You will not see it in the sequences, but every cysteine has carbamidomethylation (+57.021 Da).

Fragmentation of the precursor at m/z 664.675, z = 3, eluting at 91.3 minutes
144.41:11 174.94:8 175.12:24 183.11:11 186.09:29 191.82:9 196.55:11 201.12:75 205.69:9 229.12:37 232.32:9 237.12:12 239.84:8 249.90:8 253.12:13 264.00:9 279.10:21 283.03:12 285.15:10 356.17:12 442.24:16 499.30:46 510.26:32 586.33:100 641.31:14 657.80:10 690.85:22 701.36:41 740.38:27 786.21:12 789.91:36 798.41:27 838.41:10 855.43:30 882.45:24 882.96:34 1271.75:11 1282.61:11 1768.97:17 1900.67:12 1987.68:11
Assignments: 175.12 = y1, 201.12 = a2, 229.12 = b2, 285.15 = GQV internal, 510.26 = y9(2+), 641.31 = y11(2+), 690.85 = y12(2+), 740.38 = y13(2+), 789.91 = y14(2+), 882.45 = y16(2+), 882.96 = y16(2+) M+1
Possible sequences:
  DLGQVVVFDATNTTAERR (0.90)
Formula: C84H138N26O30; Calculated monoisotopic mass: 1991.0072 Da; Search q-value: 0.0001; Residues the ladder does not order: D1-L2, G3-Q4, F8-D9, A10-R17

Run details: Sample species: Sparus aurata. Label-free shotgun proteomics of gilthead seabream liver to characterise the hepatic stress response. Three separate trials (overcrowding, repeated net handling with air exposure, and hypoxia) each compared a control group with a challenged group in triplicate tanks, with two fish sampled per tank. Experimental condition: material: liver; trial: overcrowding; time: 54 days. The enzyme used for digestion was trypsin. Which instrument? Q Exactive.